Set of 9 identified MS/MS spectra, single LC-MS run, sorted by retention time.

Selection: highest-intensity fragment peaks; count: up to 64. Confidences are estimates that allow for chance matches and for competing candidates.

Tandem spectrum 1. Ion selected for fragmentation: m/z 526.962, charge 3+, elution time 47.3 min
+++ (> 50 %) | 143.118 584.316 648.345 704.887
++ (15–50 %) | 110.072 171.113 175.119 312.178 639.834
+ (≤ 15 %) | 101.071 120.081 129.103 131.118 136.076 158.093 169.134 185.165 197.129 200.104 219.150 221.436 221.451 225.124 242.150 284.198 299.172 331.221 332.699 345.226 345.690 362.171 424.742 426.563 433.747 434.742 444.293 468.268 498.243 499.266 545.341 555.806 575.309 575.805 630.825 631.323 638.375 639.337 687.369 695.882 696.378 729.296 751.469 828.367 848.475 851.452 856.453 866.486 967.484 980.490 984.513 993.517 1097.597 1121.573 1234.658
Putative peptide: AVIQGLETLRGEHR (confidence 0.99)
Residues the ladder does not order: A1-V2, T8-R10, G11-E12
Explained peaks: y1 175.119, y2 312.178, y4 498.243, y7^2+ 434.742, y8^2+ 499.266, y9^2+ 555.806, y10^2+ 584.316, y11^2+ 648.345, y12^2+ 704.887, b2 171.113, b3 284.198, y1-NH3 158.093, y7-NH3 851.452, y8-NH3 980.490, y10-H2O^2+ 575.309, y10-NH3^2+ 575.805, y11-H2O^2+ 639.337, y11-NH3^2+ 639.834, y12-H2O^2+ 695.882, y12-NH3^2+ 696.378, a2 143.118, internal IQ 242.150, internal IQG 299.172, immonium Q 101.071, immonium H 110.072

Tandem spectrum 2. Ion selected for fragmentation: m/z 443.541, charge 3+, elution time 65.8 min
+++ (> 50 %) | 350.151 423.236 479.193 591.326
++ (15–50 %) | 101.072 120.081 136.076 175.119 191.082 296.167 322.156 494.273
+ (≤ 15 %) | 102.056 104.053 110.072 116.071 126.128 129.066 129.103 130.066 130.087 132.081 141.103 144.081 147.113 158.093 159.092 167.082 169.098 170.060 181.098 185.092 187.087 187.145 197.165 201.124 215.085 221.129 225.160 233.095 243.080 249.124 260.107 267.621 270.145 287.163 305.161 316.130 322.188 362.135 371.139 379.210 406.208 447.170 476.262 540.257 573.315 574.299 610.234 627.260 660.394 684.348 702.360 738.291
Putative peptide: YWEMQPATFR (confidence 0.99)
Residues the ladder does not order: Y1-W2
Explained peaks: y1 175.119, y2 322.188, y3 423.236, y4 494.273, y5 591.326, y5^2+ 296.167, b2 350.151, b3 479.193, b4 610.234, b5 738.291, y1-NH3 158.093, y2-NH3 305.161, y3-NH3 406.208, y4-H2O 476.262, y5-H2O 573.315, y5-NH3 574.299, y5-H2O^2+ 287.163, y6-NH3 702.360, a2 322.156, internal PA-CO 141.103, internal PA 169.098, internal TF-CO 221.129, internal TF 249.124, internal MQ 260.107, internal PAT 270.145, internal WE 316.130, internal WEM 447.170, immonium Q 101.072, immonium E 102.056, immonium M 104.053, immonium F 120.081, immonium Y 136.076, immonium W 159.092

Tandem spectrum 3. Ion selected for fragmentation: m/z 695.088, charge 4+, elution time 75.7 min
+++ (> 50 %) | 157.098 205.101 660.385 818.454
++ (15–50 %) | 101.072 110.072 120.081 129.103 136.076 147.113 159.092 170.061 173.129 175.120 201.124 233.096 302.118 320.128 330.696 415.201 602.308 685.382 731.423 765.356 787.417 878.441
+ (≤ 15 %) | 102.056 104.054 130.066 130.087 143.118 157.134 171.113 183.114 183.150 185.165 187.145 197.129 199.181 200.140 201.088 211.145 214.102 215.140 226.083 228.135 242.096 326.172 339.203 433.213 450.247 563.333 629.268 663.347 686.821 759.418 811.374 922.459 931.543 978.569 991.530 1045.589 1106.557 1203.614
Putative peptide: TMSIVSYNHLGNNDGENLSAPLQFR (confidence 0.90)
Residues the ladder does not order: T1-M2, V5-E16, Q23-F24
Explained peaks: y1 175.120, y3 450.247, y4 563.333, y5 660.385, y5^2+ 330.696, y6 731.423, y7 818.454, y8 931.543, y9 1045.589, b2 233.096, b3 320.128, b4 433.213, b3-H2O 302.118, b4-H2O 415.201, a2 205.101, internal LG-CO 143.118, internal LG 171.113, internal SI-CO 173.129, internal SI-H2O 183.114, internal PL-CO 183.150, internal NL-CO 200.140, internal SI 201.124, internal PL 211.145, internal NL 228.135, internal PLQ 339.203, immonium Q 101.072, immonium E 102.056, immonium M 104.054, immonium H 110.072, immonium F 120.081, immonium Y 136.076

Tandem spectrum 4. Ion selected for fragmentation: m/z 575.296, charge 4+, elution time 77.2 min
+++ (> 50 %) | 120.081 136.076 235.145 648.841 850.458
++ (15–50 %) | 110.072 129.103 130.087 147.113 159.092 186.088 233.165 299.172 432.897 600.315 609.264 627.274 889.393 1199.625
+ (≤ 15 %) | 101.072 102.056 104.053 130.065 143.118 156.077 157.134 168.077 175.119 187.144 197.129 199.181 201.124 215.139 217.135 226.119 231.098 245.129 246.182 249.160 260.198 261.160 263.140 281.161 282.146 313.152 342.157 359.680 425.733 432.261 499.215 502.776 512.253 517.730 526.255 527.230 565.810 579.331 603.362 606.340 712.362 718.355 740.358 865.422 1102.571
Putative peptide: YVPAGSEGAGLPPSGELHFWVK (confidence 0.90)
Residues the ladder does not order: Y1-V2, P3-L11, S14-H18
Explained peaks: y1 147.113, y2 246.182, y3 432.261, y4 579.331, y9 1102.571, y10 1199.625, y10^2+ 600.315, y11^2+ 648.841, y11^3+ 432.897, b2 263.140, y1-H2O 129.103, y1-NH3 130.087, b2-H2O 245.129, a2 235.145, internal GAG 186.088, internal VP 197.129, internal PAG 226.119, internal PPS 282.146, internal GAGL 299.172, internal PAGS 313.152, internal PAGSEG 499.215, immonium E 102.056, immonium H 110.072, immonium F 120.081, immonium Y 136.076, immonium W 159.092

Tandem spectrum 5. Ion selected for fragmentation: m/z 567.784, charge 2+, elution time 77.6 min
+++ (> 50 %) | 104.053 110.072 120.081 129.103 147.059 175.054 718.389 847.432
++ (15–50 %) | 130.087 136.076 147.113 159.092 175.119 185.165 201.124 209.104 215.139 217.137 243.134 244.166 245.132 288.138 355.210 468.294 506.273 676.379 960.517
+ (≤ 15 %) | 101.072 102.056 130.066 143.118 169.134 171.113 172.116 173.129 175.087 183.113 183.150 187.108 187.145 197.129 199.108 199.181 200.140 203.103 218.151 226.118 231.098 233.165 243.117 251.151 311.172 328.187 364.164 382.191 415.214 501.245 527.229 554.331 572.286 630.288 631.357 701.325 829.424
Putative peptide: [+43.0058]-MLESYLHAK (confidence 0.99)
Residues the ladder does not order: none
Explained peaks: y1 147.113, y2 218.151, y3 355.210, y4 468.294, y5 631.357, y6 718.389, y7 847.432, y8 960.517, b1 175.054, b2 288.138, y1-H2O 129.103, y1-NH3 130.087, y2-H2O 200.140, y2-NH3 201.124, y7-H2O 829.424, y7-H2O^2+ 415.214, a1 147.059, internal HA 209.104, internal LE-CO 215.139, internal LE 243.134, internal LH 251.151, internal SYLH 501.245, immonium E 102.056, immonium M 104.053, immonium H 110.072, immonium Y 136.076

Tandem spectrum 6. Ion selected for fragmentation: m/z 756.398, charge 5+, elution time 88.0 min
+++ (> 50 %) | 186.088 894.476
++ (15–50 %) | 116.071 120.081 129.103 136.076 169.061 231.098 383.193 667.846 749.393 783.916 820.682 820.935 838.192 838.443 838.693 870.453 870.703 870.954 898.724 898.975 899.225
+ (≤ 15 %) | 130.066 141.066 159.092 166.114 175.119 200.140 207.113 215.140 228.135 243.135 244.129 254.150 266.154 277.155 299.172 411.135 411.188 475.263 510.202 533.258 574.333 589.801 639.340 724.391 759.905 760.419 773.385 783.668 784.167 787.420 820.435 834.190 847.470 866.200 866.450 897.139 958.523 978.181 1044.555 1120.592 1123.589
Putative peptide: ANLEAFTVDKDITLTNDKPATAIGVIGNFTDAERR isolated at M+1 (confidence 0.90)
Residues the ladder does not order: A1-N2, E4-L14, T15-D17, P19-T21, G27-T30, A32-E33
Explained peaks: y1 175.119, y2^2+ 166.114, y4^2+ 266.154, y9^2+ 533.258, y10^2+ 589.801, y11^2+ 639.340, y12^2+ 667.846, y13^2+ 724.391, y14^2+ 759.905, y17^2+ 894.476, y18^2+ 958.523, y21^2+ 1123.589, y21^3+ 749.393, b2 186.088, b3 299.172, b30^3+ 1044.555, b2-NH3 169.061, b4-NH3 411.188, internal ATA 244.129, immonium F 120.081

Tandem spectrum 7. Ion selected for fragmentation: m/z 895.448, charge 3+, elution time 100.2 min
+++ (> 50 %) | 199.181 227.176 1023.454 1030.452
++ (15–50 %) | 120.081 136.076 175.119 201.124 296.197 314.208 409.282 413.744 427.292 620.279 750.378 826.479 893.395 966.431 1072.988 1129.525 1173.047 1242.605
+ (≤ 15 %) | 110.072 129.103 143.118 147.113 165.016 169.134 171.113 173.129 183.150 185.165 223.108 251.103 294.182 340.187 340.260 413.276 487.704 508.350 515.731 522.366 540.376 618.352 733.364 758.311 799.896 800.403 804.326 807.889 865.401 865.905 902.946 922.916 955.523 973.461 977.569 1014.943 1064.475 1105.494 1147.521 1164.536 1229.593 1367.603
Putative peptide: LLLSLVNSDDDSGLLVHC[+57.0215]ISGWDR (confidence 0.99)
Residues the ladder does not order: S12-L14, S20-D23
Explained peaks: y1 175.119, y5 620.279, y6 733.364, y7 893.395, y8 1030.452, y8^2+ 515.731, y9 1129.525, y10 1242.605, y13^2+ 750.378, y14^2+ 807.889, y15^2+ 865.401, y16^2+ 922.916, y17^2+ 966.431, y18^2+ 1023.454, y19^2+ 1072.988, y21^2+ 1173.047, y22^2+ 1229.593, b2 227.176, b3 340.260, b4 427.292, b5 540.376, y18-NH3^2+ 1014.943, y19-NH3^2+ 1064.475, y21-NH3^2+ 1164.536, b4-H2O 409.282, b5-H2O 522.366, a2 199.181, internal GL-CO 143.118, internal GL 171.113, internal LS-CO 173.129, internal LS 201.124, internal LLS-H2O 296.197, internal LLS 314.208, internal LSLV 413.276, immonium H 110.072, y15^2+ isotope 865.905

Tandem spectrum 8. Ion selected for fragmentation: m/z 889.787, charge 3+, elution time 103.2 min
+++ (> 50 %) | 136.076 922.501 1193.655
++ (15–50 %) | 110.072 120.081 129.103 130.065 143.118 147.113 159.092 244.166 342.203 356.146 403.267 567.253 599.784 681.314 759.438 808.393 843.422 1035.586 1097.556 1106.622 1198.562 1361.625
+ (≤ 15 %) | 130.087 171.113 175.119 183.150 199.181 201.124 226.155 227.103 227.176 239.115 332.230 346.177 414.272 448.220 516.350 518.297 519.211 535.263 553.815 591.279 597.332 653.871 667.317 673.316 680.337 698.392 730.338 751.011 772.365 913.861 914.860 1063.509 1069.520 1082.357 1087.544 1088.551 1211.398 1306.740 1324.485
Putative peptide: GINDSKDLPEEYLSAIYNEIAGKK (confidence 0.99)
Residues the ladder does not order: G1-I2, N3-D7, P9-E10, N18-E19, G22-K23
Explained peaks: y1 147.113, y3 332.230, y4 403.267, y5 516.350, y7 759.438, y8 922.501, y9 1035.586, y9^2+ 518.297, y10 1106.622, y10^2+ 553.815, y11 1193.655, y11^2+ 597.332, y12 1306.740, y12^2+ 653.871, b2 171.113, b7 730.338, b8 843.422, b10 1069.520, b10^2+ 535.263, b11 1198.562, b11^2+ 599.784, b12 1361.625, b12^2+ 681.314, y1-H2O 129.103, y1-NH3 130.087, b14-H2O^2+ 772.365, a2 143.118, internal LS 201.124, internal PE 227.103, internal PEE 356.146, internal PEEY 519.211, immonium Y 136.076

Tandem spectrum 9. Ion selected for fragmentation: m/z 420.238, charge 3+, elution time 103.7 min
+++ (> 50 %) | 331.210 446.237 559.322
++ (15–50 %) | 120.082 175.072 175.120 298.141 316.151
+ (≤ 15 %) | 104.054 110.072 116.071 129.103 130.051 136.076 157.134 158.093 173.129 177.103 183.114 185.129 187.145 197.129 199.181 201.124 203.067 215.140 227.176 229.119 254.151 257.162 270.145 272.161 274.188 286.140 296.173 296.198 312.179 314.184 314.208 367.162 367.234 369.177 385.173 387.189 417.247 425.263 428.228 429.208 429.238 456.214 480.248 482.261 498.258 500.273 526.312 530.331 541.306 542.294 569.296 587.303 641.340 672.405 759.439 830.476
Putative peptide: DSLLASLLDGVR (confidence 0.99)
Residues the ladder does not order: D1-S2
Explained peaks: y1 175.120, y2 274.188, y3 331.210, y4 446.237, y5 559.322, y6 672.405, y7 759.439, y8 830.476, b2 203.067, b3 316.151, b4 429.238, b5 500.273, b6 587.303, y1-NH3 158.093, y2-NH3 257.162, y3-NH3 314.184, y4-H2O 428.228, y4-NH3 429.208, y5-H2O 541.306, y5-NH3 542.294, b3-H2O 298.141, b5-H2O 482.261, b6-H2O 569.296, a2 175.072, internal LA-CO 157.134, internal SL-CO 173.129, internal SL-H2O 183.114, internal LA 185.129, internal LL-CO 199.181, internal SL 201.124, internal LL 227.176, internal LD 229.119, internal LAS-H2O 254.151, internal LAS 272.161, internal LDG 286.140, internal SLL-H2O 296.198, internal SLL 314.208

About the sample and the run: Sample origin: Homo sapiens. Recorded for this sample: material: bladder tissue; method: LC-MS/MS, Q Exactive HF. Enzyme used for proteolysis: trypsin. The fragmentation method was HCD.